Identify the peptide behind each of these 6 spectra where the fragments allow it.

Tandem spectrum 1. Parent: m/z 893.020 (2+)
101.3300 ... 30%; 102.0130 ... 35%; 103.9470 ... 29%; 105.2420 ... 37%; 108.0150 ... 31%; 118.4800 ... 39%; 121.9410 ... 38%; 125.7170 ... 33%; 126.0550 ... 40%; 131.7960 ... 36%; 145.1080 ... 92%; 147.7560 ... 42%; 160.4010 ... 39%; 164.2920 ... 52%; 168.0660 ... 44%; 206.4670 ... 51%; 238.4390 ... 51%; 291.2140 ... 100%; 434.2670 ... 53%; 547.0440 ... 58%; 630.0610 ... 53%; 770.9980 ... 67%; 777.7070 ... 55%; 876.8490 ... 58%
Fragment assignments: no ion series assigned
Top hit: not identified

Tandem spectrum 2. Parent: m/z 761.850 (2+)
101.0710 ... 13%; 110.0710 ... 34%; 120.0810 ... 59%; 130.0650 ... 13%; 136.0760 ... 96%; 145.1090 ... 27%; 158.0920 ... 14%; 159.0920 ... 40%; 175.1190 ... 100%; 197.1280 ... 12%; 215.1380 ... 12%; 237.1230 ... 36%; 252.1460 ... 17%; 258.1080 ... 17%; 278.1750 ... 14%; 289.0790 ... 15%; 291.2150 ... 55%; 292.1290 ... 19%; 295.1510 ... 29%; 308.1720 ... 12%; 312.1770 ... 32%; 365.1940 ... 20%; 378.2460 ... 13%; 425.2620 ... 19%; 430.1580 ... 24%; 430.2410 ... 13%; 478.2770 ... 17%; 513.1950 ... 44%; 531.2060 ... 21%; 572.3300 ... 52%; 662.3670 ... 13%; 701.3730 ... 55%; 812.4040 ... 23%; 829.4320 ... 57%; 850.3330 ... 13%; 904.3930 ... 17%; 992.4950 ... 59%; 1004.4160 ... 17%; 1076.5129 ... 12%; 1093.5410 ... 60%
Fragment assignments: no ion series assigned
Top hit: no peptide assigned

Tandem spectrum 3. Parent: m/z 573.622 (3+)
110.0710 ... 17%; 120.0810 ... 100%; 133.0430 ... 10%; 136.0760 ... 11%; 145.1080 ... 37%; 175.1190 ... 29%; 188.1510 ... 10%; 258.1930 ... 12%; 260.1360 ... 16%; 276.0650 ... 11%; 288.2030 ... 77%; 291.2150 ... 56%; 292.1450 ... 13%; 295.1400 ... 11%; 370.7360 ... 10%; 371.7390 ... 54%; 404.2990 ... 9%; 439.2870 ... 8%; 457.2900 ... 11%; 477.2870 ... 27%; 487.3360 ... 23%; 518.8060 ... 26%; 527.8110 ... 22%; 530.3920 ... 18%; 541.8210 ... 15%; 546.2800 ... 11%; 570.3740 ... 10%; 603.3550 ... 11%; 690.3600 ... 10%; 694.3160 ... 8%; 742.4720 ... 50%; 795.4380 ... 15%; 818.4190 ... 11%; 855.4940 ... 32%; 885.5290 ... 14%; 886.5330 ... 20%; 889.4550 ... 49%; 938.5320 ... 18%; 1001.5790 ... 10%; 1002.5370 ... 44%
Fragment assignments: no ion series assigned
Top hit: no peptide assigned

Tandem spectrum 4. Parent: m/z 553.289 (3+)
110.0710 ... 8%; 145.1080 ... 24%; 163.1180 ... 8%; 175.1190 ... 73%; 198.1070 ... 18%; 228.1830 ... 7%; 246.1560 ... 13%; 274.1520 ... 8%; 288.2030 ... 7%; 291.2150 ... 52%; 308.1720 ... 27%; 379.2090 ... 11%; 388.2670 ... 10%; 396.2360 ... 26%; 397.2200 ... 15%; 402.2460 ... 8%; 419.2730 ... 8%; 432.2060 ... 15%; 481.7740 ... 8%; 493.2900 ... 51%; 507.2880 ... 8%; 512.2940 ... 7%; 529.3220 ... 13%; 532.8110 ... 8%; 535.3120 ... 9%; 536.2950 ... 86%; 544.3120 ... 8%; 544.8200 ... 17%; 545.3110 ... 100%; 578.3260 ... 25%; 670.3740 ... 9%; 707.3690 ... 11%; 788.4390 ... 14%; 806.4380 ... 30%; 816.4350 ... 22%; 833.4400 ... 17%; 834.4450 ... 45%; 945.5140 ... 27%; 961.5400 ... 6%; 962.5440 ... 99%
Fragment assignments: no ion series assigned
Top hit: no reliable match

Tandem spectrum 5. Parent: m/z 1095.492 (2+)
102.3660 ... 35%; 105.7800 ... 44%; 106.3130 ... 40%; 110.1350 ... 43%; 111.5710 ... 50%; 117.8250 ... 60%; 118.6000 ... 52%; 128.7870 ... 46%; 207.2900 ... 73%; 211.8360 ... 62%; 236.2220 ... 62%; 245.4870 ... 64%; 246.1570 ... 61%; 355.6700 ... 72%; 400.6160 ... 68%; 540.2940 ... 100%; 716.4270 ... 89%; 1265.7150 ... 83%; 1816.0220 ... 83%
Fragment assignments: no ion series assigned
Top hit: unassigned

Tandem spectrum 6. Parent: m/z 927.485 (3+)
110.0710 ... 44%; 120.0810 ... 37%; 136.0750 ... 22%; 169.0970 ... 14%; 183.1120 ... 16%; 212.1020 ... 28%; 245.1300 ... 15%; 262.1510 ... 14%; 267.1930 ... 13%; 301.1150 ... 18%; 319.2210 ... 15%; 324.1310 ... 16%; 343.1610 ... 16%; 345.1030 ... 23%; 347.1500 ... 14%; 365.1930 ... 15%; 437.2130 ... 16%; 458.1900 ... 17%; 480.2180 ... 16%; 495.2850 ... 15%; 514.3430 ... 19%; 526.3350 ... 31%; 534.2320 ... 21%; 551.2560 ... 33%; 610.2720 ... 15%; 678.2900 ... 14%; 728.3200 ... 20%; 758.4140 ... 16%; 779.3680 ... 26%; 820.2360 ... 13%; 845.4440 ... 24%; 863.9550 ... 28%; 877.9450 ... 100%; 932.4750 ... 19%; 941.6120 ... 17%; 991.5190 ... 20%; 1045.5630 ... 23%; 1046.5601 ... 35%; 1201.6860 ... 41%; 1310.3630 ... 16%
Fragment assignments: no ion series assigned
Top hit: unknown

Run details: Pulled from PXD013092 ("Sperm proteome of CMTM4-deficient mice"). Taxonomy: Mus musculus. Enzyme used for proteolysis: trypsin. Instrument of acquisition: Q Exactive.